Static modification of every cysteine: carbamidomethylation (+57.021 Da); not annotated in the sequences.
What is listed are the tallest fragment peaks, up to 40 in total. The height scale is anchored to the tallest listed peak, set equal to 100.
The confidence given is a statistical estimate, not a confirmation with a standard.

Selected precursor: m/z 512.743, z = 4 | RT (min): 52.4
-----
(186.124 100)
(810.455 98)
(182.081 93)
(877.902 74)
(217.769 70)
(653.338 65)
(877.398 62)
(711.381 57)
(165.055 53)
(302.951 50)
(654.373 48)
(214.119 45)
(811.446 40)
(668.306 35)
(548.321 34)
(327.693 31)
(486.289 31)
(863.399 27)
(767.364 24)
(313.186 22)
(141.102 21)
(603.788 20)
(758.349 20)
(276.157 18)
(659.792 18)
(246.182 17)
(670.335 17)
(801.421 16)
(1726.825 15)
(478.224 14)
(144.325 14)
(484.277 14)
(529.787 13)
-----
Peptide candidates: {"YLDRYRDSHEPTYGIY": "90%"}
Modified residues: none; Molecular formula: C93H130N24O29; Calculated monoisotopic mass: 2046.9436 Da; Explained intensity: 28%; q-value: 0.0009; Order not fixed by the main ion series: Y1-H9, Y13-G14
Marked peaks: {"y1": 182.08, "y14-NH3++": 877.90, "b14++": 877.40, "b10++": 668.31, "b12++": 767.36, "b9++": 603.79, "b12-H2O++": 758.35, "b10-NH3++": 659.79, "b11+++": 478.22}

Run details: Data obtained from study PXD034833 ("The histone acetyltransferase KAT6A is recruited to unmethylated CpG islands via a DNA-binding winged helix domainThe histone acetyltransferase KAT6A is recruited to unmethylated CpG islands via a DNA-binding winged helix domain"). Taxonomy: Homo sapiens. Recorded for this sample: strain: HEK293; material: cells; extract: FLAG immunoprecipitation. Digested with trypsin. Acquisition details: instrument Q Exactive HF, fragmentation HCD.